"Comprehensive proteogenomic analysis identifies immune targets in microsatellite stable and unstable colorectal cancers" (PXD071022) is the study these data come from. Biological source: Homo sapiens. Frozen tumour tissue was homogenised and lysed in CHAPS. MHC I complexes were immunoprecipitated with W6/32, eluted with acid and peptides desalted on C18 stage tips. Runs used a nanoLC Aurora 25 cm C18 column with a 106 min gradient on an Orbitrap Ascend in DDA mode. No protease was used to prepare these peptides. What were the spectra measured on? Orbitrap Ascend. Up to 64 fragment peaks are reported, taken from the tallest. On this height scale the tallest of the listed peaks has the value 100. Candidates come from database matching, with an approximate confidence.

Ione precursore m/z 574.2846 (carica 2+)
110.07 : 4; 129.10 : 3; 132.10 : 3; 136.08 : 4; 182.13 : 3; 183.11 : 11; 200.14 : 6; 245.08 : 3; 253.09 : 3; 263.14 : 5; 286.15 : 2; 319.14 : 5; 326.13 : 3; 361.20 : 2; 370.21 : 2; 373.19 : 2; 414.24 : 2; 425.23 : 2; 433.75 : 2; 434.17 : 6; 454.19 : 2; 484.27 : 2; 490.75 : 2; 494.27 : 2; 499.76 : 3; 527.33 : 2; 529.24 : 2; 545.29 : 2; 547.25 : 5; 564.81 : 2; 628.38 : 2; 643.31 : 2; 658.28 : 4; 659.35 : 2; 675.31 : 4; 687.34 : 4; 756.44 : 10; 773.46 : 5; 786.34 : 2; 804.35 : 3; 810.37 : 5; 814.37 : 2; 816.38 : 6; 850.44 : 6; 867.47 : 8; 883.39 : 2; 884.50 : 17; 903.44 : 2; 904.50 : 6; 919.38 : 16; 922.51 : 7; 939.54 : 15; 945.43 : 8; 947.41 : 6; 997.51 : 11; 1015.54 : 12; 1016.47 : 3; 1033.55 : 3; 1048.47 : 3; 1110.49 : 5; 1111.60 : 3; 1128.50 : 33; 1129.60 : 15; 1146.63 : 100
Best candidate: RESQSVEEAL (0.90)
Elemental formula: C46H78N14O20
Theoretical neutral mass: 1146.5517 Da
Mass error: +2.6 ppm
Bond coverage: 6 of 9
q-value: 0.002
Source protein: GMP synthase [glutamine-hydrolyzing] (GMPS, P49915)
Protein's organism: Homo sapiens
Stretches of unproven order: R1-E2, Q4-V6
Peak annotations:
132.10	y1
286.15	b2
373.19	b3
659.35	a6
687.34	b6
816.38	b7
945.43	b8
1016.47	b9
Probable second peptide in the scan: QVDEQIDHY [z=2] - y2 319.14, y3 434.17, y4 547.25, y5 675.31, y6 804.35, y7 919.38